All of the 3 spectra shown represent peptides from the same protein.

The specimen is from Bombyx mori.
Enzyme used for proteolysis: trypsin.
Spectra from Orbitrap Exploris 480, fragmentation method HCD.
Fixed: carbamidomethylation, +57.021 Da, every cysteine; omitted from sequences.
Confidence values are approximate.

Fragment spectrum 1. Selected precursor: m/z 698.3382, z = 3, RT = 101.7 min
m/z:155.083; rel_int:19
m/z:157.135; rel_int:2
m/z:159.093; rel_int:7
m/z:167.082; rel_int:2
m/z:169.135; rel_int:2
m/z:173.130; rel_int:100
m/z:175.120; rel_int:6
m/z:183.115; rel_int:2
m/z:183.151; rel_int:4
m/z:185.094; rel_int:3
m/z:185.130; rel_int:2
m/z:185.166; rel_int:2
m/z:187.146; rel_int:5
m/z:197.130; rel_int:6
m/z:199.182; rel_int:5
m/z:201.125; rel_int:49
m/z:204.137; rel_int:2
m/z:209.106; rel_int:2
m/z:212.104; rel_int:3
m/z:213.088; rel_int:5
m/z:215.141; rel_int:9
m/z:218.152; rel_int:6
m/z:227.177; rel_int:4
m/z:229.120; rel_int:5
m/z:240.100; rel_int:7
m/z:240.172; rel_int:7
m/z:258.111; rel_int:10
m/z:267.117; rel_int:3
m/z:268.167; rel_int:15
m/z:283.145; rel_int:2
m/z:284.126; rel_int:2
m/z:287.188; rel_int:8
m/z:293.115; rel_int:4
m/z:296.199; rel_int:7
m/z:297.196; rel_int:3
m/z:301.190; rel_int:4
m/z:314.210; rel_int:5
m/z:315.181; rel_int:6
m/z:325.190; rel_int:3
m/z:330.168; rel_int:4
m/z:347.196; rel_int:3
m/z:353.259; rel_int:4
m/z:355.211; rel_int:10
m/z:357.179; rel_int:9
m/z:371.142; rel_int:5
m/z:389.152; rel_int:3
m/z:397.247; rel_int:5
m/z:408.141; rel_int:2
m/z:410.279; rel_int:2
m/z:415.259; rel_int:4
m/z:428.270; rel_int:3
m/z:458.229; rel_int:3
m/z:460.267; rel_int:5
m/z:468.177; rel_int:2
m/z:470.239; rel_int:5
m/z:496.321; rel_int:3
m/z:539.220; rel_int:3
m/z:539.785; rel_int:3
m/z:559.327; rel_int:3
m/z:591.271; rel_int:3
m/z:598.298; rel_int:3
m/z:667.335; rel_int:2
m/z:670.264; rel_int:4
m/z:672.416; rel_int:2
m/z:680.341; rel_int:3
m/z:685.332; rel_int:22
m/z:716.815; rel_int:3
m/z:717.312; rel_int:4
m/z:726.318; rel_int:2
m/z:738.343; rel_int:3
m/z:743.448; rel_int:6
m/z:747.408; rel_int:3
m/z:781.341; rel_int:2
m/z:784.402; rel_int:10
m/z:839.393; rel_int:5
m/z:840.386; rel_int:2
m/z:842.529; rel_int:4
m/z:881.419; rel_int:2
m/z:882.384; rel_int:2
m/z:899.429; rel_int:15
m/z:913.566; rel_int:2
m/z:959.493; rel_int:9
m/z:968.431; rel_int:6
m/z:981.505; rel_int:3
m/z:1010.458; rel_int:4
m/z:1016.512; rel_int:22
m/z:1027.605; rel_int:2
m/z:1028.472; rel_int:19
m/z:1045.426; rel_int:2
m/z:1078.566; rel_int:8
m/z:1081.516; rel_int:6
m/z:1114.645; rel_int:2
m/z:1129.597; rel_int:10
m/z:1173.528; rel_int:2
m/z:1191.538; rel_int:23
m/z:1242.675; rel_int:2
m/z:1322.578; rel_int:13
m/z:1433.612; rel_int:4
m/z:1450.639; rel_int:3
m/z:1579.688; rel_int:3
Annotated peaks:
218.152,y_2+
355.211,y_3+
470.239,y_4+
598.298,y_5+
685.332,y_6+
784.402,y_7+
899.429,y_8+
1028.472,y_9+
1191.538,y_10+
1322.578,y_11+
1450.639,y_12+
1579.688,y_13+
201.125,b_2+
314.210,b_3+
415.259,b_4+
881.419,y_8-H2O+
1010.458,y_9-H2O+
1173.528,y_10-H2O+
1433.612,y_12-NH3+
716.815,y_12-H2O++
717.312,y_12-NH3++
781.341,y_13-H2O++
183.115,b_2-H2O+
296.199,b_3-H2O+
397.247,b_4-H2O+
496.321,b_5-H2O+
173.130,a_2+
187.146,internal LT-CO
197.130,internal LT-H2O
199.182,internal LL-CO
209.106,internal HA
215.141,internal LT
227.177,internal LL
229.120,internal VE
240.100,internal EQ-H2O
258.111,internal EQ
293.115,internal YE
330.168,internal TVE
357.179,internal VEQ
371.142,internal EQM-H2O
389.152,internal EQM
408.141,internal YED
458.229,internal TVEQ
Putative peptide: SLLTVEQMYEDVSQDHAK (almost certain)
Probably mixed in: GPIIGPDTWLEAK, charge 2, m/z 698.88; its peaks: b_2+ 155.083, b_3+ 268.167, y_3+ 347.196, y_6+ 747.408, y_8+ 959.493, y_9+ 1016.512, y_10+ 1129.597

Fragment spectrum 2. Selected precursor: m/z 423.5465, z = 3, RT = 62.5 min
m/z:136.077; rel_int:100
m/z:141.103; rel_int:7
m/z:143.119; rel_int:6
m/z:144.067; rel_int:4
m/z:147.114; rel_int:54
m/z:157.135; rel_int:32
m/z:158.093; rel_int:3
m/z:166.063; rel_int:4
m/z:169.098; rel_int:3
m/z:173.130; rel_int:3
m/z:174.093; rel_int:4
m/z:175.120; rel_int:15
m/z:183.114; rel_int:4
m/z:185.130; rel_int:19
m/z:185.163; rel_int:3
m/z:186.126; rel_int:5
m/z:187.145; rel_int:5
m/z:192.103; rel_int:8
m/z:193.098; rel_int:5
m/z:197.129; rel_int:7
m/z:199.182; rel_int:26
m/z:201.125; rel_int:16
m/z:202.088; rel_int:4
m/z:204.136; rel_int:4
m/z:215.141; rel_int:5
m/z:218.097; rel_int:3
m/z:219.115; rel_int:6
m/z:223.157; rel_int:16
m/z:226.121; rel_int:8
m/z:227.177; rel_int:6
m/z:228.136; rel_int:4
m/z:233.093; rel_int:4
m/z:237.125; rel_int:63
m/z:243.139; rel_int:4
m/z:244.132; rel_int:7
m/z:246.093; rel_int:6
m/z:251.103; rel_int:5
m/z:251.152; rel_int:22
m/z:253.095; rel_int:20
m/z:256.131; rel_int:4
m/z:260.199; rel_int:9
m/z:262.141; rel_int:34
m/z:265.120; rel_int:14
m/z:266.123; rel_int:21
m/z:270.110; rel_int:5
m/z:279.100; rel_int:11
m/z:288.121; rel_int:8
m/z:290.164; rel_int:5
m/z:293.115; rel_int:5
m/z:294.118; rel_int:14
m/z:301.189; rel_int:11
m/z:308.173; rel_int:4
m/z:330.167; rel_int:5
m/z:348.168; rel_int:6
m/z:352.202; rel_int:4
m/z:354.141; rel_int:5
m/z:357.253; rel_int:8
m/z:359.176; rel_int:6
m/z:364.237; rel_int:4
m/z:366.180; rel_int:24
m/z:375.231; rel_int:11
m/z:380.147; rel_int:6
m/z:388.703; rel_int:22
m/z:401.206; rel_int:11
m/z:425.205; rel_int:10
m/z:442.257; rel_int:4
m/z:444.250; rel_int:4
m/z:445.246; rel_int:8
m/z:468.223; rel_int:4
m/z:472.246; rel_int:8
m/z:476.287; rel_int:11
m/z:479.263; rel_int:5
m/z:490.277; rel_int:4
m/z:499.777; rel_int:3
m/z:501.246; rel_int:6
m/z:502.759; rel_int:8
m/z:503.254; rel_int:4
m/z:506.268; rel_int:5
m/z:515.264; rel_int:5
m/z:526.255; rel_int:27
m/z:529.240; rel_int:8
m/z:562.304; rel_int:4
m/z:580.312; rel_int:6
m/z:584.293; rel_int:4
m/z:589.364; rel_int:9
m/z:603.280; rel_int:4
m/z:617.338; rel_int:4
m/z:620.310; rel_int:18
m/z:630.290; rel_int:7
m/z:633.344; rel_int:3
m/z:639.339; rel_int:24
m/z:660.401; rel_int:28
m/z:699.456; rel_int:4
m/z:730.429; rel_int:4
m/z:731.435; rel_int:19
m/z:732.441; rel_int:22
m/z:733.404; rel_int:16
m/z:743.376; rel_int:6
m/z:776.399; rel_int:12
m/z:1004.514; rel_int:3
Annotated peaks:
147.114,y_1+
262.141,y_2+
425.205,y_3+
526.255,y_4+
639.339,y_5+
776.399,y_6+
388.703,y_6++
445.246,y_7++
1004.514,y_8+
502.759,y_8++
584.293,y_9++
265.120,b_2+
380.147,b_3+
630.290,b_5+
743.376,b_6+
244.132,y_2-H2O+
237.125,a_2+
352.202,internal HIT
364.237,internal LHI
366.180,internal DLH
479.263,internal DLHI
515.264,internal HITY
136.077,imm Y
Putative peptide: TYDLHITYDK (almost certain)

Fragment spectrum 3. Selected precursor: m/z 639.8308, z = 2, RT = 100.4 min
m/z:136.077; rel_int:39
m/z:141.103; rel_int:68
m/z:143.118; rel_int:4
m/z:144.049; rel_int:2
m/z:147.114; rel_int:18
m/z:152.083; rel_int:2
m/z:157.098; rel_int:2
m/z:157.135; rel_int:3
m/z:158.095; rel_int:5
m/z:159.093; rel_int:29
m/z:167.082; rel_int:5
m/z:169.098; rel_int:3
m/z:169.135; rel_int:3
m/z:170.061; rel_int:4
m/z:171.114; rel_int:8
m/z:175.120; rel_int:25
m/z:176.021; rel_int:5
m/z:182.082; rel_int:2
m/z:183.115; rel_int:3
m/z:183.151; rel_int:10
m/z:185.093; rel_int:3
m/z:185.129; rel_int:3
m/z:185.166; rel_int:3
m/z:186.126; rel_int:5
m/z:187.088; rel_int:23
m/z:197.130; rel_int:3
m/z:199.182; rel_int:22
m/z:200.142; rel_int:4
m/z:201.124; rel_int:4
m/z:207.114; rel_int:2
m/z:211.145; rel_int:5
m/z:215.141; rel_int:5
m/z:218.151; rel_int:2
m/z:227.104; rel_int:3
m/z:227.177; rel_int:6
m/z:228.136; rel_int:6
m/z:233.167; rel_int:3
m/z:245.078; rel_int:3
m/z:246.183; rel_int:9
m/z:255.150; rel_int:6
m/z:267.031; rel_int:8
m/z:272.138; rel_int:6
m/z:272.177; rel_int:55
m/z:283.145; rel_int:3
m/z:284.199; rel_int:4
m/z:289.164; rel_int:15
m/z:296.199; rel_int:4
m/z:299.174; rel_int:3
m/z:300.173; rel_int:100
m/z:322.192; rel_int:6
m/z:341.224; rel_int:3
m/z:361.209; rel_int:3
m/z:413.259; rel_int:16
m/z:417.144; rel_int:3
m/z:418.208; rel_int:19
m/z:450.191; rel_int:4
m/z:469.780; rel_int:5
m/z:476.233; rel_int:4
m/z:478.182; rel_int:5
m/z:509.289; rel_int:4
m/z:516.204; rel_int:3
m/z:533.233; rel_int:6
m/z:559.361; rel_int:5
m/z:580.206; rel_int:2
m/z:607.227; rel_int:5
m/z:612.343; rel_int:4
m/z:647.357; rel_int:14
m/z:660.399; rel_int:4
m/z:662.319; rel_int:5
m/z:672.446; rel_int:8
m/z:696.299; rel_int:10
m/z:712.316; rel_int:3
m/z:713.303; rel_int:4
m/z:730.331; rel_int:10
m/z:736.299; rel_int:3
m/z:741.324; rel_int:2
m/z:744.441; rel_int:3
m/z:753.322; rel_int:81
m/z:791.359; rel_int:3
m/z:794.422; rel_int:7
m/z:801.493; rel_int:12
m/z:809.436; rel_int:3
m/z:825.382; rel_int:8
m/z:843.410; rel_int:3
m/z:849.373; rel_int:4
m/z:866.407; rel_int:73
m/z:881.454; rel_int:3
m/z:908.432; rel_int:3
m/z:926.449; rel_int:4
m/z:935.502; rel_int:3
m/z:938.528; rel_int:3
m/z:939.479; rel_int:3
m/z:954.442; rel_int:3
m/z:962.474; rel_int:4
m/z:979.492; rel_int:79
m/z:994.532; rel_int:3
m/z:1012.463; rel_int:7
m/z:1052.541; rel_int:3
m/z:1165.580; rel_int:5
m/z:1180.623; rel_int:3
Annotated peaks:
175.120,y_1+
289.164,y_2+
418.208,y_3+
533.233,y_4+
696.299,y_5+
753.322,y_6+
866.407,y_7+
979.492,y_8+
1165.580,y_9+
300.173,b_2+
413.259,b_3+
158.095,y_1-NH3+
272.138,y_2-NH3+
516.204,y_4-NH3+
736.299,y_6-NH3+
849.373,y_7-NH3+
272.177,a_2+
143.118,internal IG-CO
171.114,internal IG
199.182,internal LI-CO
227.177,internal LI
245.078,internal DE
284.199,internal LIG
136.077,imm Y
159.093,imm W
Putative peptide: LWLIGYDENR (almost certain)

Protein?
Ubiquitin-like-conjugating enzyme ATG3 (100216351, B7TYK4).

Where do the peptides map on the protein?
TYDLHITYDK (207-216), LWLIGYDENR (223-232), SLLTVEQMYEDVSQDHAK (233-250).

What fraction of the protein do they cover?
12%, that is 38 of 323 residues.